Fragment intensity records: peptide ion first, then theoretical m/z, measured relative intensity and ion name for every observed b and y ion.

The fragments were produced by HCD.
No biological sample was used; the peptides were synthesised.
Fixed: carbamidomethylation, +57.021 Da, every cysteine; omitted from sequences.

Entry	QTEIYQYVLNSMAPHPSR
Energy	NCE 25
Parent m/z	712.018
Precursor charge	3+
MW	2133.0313
m/z, I(rel) (%), label
175.119, 14, y1
297.161, 13, y5 2+
359.156, 13, b3
359.204, 41, y3
441.716, 8, y8 2+
498.738, 13, y9 2+
555.280, 53, y10 2+
593.315, 35, y5
604.814, 27, y11 2+
664.353, 33, y6
686.346, 75, y12 2+
750.375, 76, y13 2+
795.393, 13, y7
831.906, 100, y14 2+
888.448, 29, y15 2+
952.970, 33, y16 2+
996.468, 13, y9
1109.552, 46, y10

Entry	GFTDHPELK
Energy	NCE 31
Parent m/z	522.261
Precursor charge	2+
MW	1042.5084
m/z, I(rel) (%), label
147.113, 100, y1
205.097, 46, b2
260.197, 36, y2
420.217, 48, y7 2+
486.292, 53, y4
493.751, 22, y8 2+
623.351, 48, y5
738.378, 44, y6
784.326, 40, b7
839.426, 66, y7
897.410, 32, b8

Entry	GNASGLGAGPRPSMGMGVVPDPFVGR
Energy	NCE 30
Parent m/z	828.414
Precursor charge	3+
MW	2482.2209
m/z, I(rel) (%), label
172.072, 11, b2
175.119, 6, y1
243.109, 8, b3
288.169, 2, y5 2+
394.208, 10, y7 2+
443.743, 2, y8 2+
575.330, 100, y5
690.357, 3, y6
749.848, 2, b17 2+
782.379, 3, b10
787.410, 61, y7
799.382, 7, b18 2+
886.478, 19, y8
899.958, 6, y17 2+
928.469, 18, y18 2+
963.987, 9, y19 2+
992.498, 37, y20 2+
1042.568, 9, y10
1049.040, 6, y21 2+
1077.551, 16, y22 2+
1121.067, 9, y23 2+
1122.565, 6, b13
1156.586, 3, y24 2+
1597.757, 2, b18

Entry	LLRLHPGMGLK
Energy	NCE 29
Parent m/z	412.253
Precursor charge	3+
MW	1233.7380
m/z, I(rel) (%), label
147.113, 31, y1
227.175, 2, b2
260.197, 4, y2
301.670, 82, y6 2+
317.213, 25, b5 2+
317.218, 25, y3
365.740, 2, b6 2+
370.200, 1, y7 2+
383.277, 16, b3
394.250, 33, b7 2+
426.742, 1, y8 2+
448.259, 11, y4
459.771, 11, b8 2+
488.281, 53, b9 2+
496.361, 9, b4
504.792, 4, y9 2+
505.280, 43, y5
544.823, 4, b10 2+
561.334, 10, y10 2+
602.333, 37, y6
633.419, 100, b5
739.392, 1, y7
787.494, 2, b7
975.556, 6, b9

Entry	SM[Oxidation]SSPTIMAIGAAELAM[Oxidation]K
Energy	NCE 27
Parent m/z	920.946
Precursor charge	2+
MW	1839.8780
m/z, I(rel) (%), label
147.113, 2, y1
235.075, 39, b2
294.148, 8, y2
322.107, 13, b3
365.185, 13, y3
409.139, 19, b4
478.269, 10, y4
607.312, 9, y5
678.349, 15, y6
716.881, 29, y14 2+
720.323, 16, b7
749.386, 8, y7
806.408, 62, y8
919.492, 24, y9
922.401, 8, b9
990.529, 49, y10
1035.485, 7, b10
1121.569, 69, y11
1234.653, 18, y12
1335.701, 6, y13
1432.754, 100, y14
1519.786, 7, y15
1606.818, 17, y16

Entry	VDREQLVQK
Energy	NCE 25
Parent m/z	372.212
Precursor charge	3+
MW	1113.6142
m/z, I(rel) (%), label
138.089, 1, y2 2+
147.113, 8, y1
186.106, 1, b3 2+
187.624, 1, y3 2+
215.103, 2, b2
244.166, 1, y4 2+
250.627, 1, b4 2+
275.171, 8, y2
314.656, 3, b5 2+
371.198, 3, b6 2+
371.204, 3, b3
374.240, 12, y3
450.767, 15, y7 2+
487.324, 7, y4
508.280, 100, y8 2+
615.382, 1, y5
628.305, 11, b5
741.389, 17, b6
744.425, 1, y6
840.457, 1, b7

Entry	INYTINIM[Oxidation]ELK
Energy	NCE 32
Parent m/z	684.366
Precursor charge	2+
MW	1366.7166
m/z, I(rel) (%), label
147.113, 54, y1
228.134, 100, b2
260.197, 13, y2
389.239, 12, y3
391.198, 13, b3
492.245, 9, b4
536.275, 28, y4
649.359, 19, y5
763.402, 63, y6
876.486, 65, y7
977.534, 55, y8
1140.597, 59, y9
1254.640, 15, y10

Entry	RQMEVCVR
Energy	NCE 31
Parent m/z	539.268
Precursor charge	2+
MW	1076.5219
m/z, I(rel) (%), label
175.119, 100, y1
273.129, 2, b4 2+
274.187, 10, y2
285.167, 8, b2
322.663, 6, b5 2+
402.678, 12, b6 2+
416.207, 7, b3
434.218, 11, y3
452.212, 11, b7 2+
461.218, 5, y7 2+
533.286, 63, y4
545.250, 62, b4
644.318, 60, b5
662.329, 15, y5
793.370, 40, y6
804.349, 48, b6
903.418, 51, b7
921.428, 80, y7

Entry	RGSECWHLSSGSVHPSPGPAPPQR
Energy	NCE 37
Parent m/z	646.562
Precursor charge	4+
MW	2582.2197
m/z, I(rel) (%), label
175.119, 16, y1
249.145, 12, y4 2+
333.190, 20, y6 2+
361.701, 6, y7 2+
388.661, 2, b6 2+
400.230, 7, y3
410.227, 40, y8 2+
430.204, 10, b4
453.743, 5, y9 2+
457.190, 50, b7 2+
497.283, 61, y4
502.270, 3, y10 2+
513.732, 26, b8 2+
527.572, 5, b14 3+
557.248, 19, b9 2+
568.320, 7, y5
570.799, 3, y11 2+
588.934, 7, b16 3+
590.235, 18, b5
600.764, 7, b10 2+
629.275, 19, b11 2+
665.373, 23, y6
672.791, 46, b12 2+
722.394, 33, y7
735.876, 3, y15 2+
776.314, 34, b6
779.392, 8, y16 2+
790.855, 7, b14 2+
819.447, 100, y8
835.934, 5, y17 2+
882.897, 3, b16 2+
906.479, 19, y9
913.373, 15, b7
1003.532, 55, y10
1026.457, 4, b8
1344.575, 3, b12
1443.643, 13, b13

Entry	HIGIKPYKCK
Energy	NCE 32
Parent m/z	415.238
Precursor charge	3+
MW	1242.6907
m/z, I(rel) (%), label
147.113, 26, y1
251.150, 82, b2
307.143, 47, y2
308.172, 41, b3
323.705, 10, b6 2+
348.181, 79, y5 2+
412.228, 16, y6 2+
421.256, 51, b4
435.238, 27, y3
469.285, 8, b8 2+
497.281, 38, y8 2+
549.351, 13, b5
553.823, 33, y9 2+
598.302, 40, y4
695.354, 100, y5
823.449, 6, y6

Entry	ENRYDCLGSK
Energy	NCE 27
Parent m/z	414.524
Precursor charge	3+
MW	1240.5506
m/z, I(rel) (%), label
146.087, 1, y3 2+
147.113, 21, y1
202.629, 3, y4 2+
234.145, 15, y2
244.093, 1, b2
282.644, 4, y5 2+
291.166, 100, y3
340.158, 1, y6 2+
400.194, 2, b3
404.250, 36, y4
419.661, 1, b6 2+
421.689, 6, y7 2+
499.740, 7, y8 2+
556.761, 14, y9 2+
563.257, 1, b4
564.281, 16, y5
678.284, 8, b5
679.308, 7, y6
838.315, 4, b6
842.371, 1, y7
1008.420, 1, b8

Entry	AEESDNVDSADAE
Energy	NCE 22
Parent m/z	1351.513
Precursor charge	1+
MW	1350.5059
m/z, I(rel) (%), label
201.087, 1, b2
330.130, 2, b3
334.124, 1, y3
405.162, 1, y4
417.162, 2, b4
492.194, 2, y5
532.189, 5, b5
607.221, 9, y6
646.231, 15, b6
706.289, 14, y7
745.300, 100, b7
820.332, 15, y8
860.327, 54, b8
935.359, 6, y9
947.359, 32, b9
1018.396, 62, b10
1022.391, 12, y10
1133.423, 72, b11
1151.433, 12, y11
1204.460, 64, b12
1280.476, 1, y12

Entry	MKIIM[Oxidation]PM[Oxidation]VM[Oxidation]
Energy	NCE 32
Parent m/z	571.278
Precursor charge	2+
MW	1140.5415
m/z, I(rel) (%), label
166.053, 100, y1
260.143, 13, b2
265.122, 36, y2
365.703, 7, b6 2+
373.227, 10, b3
439.221, 7, b7 2+
486.311, 7, b4
509.210, 76, y4
633.346, 25, b5
877.434, 13, b7
976.503, 8, b8